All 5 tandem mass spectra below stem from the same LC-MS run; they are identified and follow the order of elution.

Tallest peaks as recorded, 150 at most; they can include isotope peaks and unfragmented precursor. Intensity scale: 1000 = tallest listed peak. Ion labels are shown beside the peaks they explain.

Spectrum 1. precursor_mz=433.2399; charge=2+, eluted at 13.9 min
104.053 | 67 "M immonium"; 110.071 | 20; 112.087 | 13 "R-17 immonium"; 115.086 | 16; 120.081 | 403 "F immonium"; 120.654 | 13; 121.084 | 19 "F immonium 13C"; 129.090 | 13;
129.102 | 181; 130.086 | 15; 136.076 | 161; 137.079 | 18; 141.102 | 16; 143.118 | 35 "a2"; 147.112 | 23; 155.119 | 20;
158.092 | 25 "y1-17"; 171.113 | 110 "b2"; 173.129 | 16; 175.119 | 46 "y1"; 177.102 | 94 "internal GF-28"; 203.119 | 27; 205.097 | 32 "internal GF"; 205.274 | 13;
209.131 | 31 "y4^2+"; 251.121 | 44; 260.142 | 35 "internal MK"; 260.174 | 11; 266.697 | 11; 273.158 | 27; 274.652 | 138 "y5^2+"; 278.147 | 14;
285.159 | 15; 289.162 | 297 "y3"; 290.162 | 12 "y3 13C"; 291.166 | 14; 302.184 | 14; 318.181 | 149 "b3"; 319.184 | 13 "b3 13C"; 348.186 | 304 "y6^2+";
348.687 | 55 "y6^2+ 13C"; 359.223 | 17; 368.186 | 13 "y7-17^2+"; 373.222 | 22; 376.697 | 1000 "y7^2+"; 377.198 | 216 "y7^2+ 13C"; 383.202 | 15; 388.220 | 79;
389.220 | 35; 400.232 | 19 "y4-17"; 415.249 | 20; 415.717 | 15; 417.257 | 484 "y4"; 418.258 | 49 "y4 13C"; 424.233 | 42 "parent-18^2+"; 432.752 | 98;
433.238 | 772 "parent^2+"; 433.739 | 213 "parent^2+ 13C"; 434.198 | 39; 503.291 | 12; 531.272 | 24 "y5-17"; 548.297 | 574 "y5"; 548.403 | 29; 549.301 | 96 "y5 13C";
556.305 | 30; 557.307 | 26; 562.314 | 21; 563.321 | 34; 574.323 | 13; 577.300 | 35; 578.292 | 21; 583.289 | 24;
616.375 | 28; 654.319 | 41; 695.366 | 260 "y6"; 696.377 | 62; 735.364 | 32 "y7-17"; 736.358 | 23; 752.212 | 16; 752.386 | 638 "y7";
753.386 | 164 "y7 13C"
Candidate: IGFMKGGR
Match confidence: almost certain
Alternative assignments: none found
Modified residues: none | Mass error: +1.4 ppm | Intensity explained: 82% | Protein's organism: Akkermansia muciniphila | Observed mass: 864.465 Da | Stretches of unproven order: none

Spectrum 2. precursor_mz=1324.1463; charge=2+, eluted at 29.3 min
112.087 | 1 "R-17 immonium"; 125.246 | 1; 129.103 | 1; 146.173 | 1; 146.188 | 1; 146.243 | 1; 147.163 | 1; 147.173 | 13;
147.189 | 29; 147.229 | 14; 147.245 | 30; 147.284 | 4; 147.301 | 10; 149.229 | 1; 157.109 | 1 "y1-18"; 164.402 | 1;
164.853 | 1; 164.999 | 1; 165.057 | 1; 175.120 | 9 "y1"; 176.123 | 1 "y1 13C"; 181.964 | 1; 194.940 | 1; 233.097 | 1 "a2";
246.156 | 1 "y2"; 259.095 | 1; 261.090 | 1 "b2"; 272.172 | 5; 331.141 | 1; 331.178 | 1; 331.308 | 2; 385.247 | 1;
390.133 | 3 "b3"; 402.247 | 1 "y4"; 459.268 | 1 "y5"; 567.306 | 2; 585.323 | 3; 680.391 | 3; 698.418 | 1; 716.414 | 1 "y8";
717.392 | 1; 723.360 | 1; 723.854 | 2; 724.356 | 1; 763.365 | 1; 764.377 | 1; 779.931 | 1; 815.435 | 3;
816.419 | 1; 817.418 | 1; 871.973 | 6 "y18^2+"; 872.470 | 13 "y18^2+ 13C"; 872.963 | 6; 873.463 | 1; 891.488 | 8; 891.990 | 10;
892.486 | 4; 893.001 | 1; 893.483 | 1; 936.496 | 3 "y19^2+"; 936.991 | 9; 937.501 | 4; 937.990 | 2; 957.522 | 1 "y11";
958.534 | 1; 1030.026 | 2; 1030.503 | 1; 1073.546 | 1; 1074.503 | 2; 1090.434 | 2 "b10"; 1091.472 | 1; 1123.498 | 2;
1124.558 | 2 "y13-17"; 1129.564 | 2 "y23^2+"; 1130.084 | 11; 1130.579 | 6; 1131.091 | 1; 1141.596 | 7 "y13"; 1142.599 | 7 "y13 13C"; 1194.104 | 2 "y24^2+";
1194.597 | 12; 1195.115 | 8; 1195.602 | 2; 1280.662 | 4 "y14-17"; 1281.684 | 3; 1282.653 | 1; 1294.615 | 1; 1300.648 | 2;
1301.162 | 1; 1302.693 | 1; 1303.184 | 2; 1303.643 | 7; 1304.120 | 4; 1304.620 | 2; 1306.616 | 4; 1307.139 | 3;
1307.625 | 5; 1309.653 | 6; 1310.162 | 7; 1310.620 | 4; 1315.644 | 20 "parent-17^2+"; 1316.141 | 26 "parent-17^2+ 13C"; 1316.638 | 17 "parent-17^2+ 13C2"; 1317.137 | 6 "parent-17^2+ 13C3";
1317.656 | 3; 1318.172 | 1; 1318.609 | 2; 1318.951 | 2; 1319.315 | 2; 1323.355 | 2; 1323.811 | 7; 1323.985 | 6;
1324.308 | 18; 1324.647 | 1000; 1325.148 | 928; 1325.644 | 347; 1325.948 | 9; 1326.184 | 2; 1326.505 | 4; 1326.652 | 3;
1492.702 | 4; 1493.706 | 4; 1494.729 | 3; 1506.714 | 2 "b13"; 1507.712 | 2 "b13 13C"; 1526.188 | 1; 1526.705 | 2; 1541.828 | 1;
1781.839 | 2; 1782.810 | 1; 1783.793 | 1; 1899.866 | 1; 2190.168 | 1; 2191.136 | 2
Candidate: MEELSGEENAFIRPSPSGGSLGGVAR
Match confidence: highly likely
Alternative assignments: none found
Modified residues: none | Mass error: +2.7 ppm | Intensity explained: 5% | Protein's organism: Akkermansia muciniphila | Observed mass: 2646.278 Da | Stretches of unproven order: M1-E2, L4-E7, N9-A10, F11-R13, P14-S15, P16-G18, G19-L21, G23-V24

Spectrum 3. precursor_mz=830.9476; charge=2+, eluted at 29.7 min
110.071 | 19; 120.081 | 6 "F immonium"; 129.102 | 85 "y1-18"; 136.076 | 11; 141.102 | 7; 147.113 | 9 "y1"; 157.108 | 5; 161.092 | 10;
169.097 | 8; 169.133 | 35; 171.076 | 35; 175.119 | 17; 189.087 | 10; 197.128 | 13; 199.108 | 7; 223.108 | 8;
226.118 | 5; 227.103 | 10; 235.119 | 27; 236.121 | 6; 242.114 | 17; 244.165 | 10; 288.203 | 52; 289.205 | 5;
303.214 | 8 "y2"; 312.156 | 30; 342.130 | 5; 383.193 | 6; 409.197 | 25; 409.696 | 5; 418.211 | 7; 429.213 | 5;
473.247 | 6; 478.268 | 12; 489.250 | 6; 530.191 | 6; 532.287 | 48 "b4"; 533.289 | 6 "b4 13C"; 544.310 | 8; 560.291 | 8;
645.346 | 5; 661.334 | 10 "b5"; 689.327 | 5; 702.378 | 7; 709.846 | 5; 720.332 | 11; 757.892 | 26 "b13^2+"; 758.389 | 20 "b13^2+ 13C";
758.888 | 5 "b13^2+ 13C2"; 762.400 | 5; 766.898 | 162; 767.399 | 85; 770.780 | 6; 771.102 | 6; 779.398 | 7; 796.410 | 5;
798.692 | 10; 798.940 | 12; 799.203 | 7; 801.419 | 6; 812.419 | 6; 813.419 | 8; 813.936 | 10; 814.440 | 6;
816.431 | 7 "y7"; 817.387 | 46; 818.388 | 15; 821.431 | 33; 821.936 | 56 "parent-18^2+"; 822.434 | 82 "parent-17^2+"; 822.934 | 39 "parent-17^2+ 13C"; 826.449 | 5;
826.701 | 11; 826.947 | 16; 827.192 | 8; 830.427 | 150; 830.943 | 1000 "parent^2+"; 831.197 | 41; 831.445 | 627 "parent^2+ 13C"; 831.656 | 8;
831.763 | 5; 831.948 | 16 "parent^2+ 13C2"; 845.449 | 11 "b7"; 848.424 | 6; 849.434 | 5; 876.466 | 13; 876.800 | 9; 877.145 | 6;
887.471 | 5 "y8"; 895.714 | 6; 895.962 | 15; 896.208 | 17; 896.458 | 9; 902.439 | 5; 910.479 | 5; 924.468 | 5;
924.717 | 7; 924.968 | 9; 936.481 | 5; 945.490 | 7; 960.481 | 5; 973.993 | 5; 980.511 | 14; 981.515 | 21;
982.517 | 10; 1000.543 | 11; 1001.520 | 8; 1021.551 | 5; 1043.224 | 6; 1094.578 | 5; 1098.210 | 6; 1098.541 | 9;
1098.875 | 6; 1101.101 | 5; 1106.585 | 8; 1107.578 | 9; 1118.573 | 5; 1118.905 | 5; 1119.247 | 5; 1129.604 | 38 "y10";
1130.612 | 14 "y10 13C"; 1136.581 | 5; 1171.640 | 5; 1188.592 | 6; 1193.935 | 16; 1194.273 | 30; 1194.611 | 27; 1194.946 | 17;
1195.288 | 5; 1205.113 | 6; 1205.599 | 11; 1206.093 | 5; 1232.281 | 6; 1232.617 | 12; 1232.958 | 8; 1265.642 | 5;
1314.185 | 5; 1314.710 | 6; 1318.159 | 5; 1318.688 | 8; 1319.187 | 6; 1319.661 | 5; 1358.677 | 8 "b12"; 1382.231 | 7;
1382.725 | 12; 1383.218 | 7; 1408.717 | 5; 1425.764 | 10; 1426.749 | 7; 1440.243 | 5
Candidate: RLFDEIAPLCAERK
Match confidence: highly likely
Alternative assignments: none found
Modified residues: none | Mass error: +2.4 ppm | Intensity explained: 56% | Protein's organism: Akkermansia muciniphila | Observed mass: 1659.881 Da | Stretches of unproven order: R1-D4, P8-E12
Apparently also in the isolation window: SYKVLTPEEAASLIKHGHHIGLSGFTPAGTAK/4 at m/z 830.20, with 478.268 -> b4, 544.310 -> y6, 936.481 -> y10, 1106.585 -> y12, 1118.573 -> b10

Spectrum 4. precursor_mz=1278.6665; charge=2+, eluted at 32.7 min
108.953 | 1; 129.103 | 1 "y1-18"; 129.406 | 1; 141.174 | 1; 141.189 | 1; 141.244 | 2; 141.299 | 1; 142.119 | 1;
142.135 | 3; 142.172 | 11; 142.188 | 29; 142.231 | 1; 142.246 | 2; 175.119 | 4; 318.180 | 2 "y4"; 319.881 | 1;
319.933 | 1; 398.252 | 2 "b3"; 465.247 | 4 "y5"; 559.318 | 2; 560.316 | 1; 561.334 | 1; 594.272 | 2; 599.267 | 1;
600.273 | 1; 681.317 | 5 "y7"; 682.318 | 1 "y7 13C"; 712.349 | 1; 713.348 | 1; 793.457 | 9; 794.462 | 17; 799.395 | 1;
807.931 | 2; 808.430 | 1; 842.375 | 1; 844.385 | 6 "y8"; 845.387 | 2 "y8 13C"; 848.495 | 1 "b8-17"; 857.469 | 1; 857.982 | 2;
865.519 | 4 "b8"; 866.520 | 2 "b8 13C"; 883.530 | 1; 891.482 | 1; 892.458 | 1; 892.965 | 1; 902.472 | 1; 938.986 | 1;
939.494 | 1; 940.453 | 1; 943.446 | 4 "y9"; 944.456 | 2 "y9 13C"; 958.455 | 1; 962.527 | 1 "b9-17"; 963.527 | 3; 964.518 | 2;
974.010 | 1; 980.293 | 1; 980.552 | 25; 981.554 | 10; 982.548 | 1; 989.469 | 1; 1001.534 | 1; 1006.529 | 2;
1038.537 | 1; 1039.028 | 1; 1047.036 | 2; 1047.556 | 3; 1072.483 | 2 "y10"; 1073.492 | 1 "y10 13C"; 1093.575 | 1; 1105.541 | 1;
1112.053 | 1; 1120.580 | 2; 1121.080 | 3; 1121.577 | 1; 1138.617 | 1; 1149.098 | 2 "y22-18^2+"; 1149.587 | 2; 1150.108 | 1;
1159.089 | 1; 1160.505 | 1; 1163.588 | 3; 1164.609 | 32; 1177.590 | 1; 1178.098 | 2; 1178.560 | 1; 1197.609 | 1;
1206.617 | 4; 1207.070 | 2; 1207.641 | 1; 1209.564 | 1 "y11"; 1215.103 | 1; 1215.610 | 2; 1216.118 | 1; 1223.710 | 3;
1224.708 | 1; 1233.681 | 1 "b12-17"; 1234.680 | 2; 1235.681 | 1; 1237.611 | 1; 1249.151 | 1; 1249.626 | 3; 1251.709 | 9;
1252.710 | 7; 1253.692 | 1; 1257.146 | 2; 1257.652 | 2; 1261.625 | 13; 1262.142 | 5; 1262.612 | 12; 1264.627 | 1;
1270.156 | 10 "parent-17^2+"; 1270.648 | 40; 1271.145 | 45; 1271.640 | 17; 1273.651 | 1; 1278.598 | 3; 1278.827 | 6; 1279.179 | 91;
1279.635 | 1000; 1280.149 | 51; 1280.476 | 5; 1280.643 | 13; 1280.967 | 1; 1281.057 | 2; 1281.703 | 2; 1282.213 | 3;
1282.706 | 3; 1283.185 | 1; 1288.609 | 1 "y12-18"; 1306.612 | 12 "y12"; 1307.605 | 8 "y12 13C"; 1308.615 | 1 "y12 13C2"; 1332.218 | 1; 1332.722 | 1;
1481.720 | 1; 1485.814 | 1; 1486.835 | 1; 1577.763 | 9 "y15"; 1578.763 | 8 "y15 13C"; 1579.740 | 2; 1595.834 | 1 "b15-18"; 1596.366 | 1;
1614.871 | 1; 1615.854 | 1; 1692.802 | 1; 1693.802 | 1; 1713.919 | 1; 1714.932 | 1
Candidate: QLRPVSIANGTIPHEVYSEFGGGK
Match confidence: highly likely
Alternative assignments: none found
Modified residues: none | Mass error: +2.0 ppm | Intensity explained: 6% | Protein's organism: Akkermansia muciniphila | Observed mass: 2555.318 Da | Stretches of unproven order: Q1-R3, P4-A8, G10-I12, S18-E19, G21-K24

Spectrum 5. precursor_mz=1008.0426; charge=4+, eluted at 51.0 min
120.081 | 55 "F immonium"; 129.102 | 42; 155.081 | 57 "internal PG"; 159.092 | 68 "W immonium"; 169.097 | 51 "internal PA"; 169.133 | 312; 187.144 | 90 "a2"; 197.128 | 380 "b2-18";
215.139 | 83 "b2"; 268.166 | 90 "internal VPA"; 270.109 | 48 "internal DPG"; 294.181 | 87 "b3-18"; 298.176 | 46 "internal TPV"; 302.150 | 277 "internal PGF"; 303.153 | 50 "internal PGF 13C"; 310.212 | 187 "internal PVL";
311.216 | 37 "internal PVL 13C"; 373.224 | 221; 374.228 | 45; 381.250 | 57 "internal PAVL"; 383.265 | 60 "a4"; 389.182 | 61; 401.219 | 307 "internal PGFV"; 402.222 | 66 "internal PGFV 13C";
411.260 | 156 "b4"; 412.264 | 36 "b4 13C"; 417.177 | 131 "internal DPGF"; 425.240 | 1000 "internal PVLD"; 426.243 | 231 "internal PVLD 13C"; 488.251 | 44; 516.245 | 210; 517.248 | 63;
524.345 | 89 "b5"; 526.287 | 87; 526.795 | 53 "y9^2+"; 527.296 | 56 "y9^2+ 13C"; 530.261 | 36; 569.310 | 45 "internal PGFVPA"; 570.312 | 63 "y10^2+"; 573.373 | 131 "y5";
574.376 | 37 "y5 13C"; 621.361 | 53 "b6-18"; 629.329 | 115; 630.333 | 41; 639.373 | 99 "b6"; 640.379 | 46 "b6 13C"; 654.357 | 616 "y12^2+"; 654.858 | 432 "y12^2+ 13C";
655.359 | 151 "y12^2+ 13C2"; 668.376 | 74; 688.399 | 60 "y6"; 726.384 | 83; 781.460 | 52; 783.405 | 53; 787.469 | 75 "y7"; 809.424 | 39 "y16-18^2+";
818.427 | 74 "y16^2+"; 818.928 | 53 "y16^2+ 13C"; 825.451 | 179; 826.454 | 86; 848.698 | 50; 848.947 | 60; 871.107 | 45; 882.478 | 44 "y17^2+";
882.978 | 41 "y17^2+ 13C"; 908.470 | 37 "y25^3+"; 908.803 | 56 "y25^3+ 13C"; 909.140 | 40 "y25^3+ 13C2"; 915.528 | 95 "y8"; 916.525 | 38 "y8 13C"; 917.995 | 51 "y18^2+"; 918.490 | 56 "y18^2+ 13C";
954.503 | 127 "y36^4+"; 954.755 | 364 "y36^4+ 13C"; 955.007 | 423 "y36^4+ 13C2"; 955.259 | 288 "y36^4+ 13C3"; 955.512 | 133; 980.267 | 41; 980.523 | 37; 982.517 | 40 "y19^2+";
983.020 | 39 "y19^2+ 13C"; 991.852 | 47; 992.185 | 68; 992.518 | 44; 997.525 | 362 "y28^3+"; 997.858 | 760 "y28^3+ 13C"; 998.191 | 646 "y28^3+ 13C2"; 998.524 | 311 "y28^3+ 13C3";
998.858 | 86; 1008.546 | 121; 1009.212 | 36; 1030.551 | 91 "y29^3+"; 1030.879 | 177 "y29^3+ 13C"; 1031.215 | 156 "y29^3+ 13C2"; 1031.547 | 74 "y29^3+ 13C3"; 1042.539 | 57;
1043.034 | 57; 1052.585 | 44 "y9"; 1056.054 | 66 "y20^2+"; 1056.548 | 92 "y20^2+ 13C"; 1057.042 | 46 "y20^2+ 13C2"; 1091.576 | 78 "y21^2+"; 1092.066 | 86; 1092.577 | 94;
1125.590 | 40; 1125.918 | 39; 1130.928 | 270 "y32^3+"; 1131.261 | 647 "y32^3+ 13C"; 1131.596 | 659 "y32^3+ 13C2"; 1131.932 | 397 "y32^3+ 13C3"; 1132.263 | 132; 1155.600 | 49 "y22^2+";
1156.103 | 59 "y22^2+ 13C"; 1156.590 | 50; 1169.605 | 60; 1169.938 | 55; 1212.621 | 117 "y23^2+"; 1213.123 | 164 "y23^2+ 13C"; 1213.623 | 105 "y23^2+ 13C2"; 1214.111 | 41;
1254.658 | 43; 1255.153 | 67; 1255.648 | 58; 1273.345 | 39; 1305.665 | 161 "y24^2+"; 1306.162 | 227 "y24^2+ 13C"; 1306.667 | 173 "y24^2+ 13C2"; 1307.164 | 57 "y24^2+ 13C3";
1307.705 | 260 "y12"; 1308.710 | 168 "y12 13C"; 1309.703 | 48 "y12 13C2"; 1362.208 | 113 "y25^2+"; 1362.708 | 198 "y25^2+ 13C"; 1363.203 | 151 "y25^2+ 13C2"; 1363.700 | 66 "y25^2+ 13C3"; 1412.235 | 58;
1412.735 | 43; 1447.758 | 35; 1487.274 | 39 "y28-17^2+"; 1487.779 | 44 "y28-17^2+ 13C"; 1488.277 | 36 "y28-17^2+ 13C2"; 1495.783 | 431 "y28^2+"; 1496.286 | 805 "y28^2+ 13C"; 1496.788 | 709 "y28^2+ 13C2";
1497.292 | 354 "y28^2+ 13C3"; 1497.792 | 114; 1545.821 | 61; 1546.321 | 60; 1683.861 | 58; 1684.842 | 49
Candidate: ITPVLDPGFVPAVLWNQAFEAKAAADPASHQVDIALTR
Match confidence: almost certain
Alternative assignments: none found
Modified residues: none | Mass error: +6.3 ppm | Intensity explained: 81% | Protein's organism: Akkermansia muciniphila | Observed mass: 4028.141 Da | Stretches of unproven order: I1-T2, P3-V4, P7-F9, P11-V13, A23-D26, P27-A28, I34-R38

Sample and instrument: The sample material stems from Akkermansia muciniphila ATCC BAA-835. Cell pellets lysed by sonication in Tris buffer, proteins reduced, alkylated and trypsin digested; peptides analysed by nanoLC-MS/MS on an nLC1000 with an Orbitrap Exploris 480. Sample details: strain: MucT (ATCC BAA-835); material: cells; medium: basal medium; treatment: vehicle control; time: 21 h. Digestion protease: trypsin. Precursors were fragmented using HCD; instrument: Orbitrap Exploris 480.